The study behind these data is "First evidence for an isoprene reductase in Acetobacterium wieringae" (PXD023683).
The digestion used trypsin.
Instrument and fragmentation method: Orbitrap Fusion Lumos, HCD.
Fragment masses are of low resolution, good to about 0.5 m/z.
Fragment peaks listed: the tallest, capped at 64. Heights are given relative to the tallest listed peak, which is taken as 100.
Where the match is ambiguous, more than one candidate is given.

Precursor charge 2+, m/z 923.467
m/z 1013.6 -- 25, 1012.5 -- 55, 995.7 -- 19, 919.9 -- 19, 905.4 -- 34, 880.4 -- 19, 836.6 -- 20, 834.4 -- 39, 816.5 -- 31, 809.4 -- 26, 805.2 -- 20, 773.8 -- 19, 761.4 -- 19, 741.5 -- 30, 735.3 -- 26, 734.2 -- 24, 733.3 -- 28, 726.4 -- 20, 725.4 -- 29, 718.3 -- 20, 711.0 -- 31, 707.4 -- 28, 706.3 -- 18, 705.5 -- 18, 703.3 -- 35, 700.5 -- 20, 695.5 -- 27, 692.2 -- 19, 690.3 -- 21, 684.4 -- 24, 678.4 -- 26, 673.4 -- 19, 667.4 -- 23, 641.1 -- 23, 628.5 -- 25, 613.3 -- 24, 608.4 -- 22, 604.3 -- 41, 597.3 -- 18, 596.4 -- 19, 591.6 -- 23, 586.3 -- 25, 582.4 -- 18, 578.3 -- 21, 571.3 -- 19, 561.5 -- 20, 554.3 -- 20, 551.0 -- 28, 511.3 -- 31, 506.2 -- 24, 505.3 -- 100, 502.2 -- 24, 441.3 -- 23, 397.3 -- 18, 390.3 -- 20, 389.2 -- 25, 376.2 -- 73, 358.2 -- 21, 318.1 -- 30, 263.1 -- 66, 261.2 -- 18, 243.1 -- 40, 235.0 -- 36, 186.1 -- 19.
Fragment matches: y(2)-H2O (186.1); a(2) (235.0); y(3)-H2O (243.1); y(3) (261.2); b(2) (263.1); y(4) (318.1); b(3)-H2O (358.2); b(3) (376.2); y(5) (389.2); y(6) (502.2); b(4) (505.3); b(4) isotope (506.2); b(5)-H2O (586.3); b(5) (604.3); y(8) (703.3); b(6) (733.3); y(9) (816.5); b(7) (834.4); y(11) (1012.5); y(11) isotope (1013.6)
ID: DFIEVETPVLSNLAGGAN - 99%
Modified residues: none
Elemental formula: C81H128N20O29
Calculated mass: 1844.9156 Da
Share of listed intensity explained: 43%
Bond coverage: 12 of 17
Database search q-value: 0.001